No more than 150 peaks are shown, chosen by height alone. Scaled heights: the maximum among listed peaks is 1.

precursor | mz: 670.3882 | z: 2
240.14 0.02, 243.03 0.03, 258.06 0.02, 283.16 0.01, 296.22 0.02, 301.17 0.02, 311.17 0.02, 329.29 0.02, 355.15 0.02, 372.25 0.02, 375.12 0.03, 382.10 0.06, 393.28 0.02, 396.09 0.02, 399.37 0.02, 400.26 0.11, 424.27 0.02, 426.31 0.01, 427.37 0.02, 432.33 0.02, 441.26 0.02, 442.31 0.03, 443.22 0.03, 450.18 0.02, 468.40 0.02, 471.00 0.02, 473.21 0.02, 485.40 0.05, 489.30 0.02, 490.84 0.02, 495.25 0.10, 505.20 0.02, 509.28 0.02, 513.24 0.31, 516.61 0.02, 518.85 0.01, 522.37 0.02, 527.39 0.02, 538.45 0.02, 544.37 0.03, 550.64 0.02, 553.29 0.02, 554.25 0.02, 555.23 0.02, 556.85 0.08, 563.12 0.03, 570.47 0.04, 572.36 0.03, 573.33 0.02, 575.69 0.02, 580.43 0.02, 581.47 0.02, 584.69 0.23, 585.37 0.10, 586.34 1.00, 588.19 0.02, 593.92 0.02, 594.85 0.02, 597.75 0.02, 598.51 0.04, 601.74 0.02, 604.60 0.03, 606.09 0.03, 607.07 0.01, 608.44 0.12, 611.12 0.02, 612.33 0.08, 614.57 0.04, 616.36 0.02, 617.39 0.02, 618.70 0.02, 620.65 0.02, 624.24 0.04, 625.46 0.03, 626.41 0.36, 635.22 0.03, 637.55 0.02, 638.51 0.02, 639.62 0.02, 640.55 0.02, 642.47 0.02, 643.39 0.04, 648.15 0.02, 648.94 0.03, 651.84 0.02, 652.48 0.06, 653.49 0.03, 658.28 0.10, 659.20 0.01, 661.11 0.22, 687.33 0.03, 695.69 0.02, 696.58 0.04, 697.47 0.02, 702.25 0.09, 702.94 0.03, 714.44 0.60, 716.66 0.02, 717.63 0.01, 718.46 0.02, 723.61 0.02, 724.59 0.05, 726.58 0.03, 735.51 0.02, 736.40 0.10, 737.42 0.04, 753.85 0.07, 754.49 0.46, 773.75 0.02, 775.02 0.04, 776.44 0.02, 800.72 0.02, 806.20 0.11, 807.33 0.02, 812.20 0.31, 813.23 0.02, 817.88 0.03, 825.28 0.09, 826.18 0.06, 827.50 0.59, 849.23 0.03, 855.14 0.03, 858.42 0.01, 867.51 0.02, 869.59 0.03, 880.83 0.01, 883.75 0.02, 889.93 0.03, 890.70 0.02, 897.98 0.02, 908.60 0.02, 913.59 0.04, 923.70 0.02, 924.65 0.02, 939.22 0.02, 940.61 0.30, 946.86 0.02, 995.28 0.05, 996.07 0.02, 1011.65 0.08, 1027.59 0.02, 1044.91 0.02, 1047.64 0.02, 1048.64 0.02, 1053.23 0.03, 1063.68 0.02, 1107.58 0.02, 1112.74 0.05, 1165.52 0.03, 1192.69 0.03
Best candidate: AGVTAIIQPGGSIR
Estimated probability: 99%
Calculated monoisotopic mass: 1338.7619 Da
Bonds covered: 6 of 13
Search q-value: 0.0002
Protein: Bifunctional purine biosynthesis protein PurH (purH, P12048)
Position in protein: 474-487
Organism: Bacillus subtilis
Order not fixed by the main ion series: A1-V3, P9-R14
Identified fragments:
  311.17 b(4)-H2O
  329.29 b(4)
  400.26 b(5)
  485.40 a(6)
  495.25 b(6)-H2O
  513.24 b(6)
  556.85 y(11)^2
  586.34 y(6)
  608.44 b(7)-H2O
  626.41 b(7)
  714.44 y(7)
  736.40 b(8)-H2O
  754.49 b(8)
  827.50 y(8)
  940.61 y(9)
  1011.65 y(10)
  1112.74 y(11)

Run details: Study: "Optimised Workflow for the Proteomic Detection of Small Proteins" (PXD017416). Source organism: Bacillus subtilis subsp. subtilis str. 168. Recorded for this sample: strain: 168 trp+; material: cells; extract: trypsin digest; method: LTQ Orbitrap Elite, CID. Proteolysis: trypsin. The experiment used CID for fragmentation. Low-resolution MS/MS; allow 0.5 m/z on fragment masses.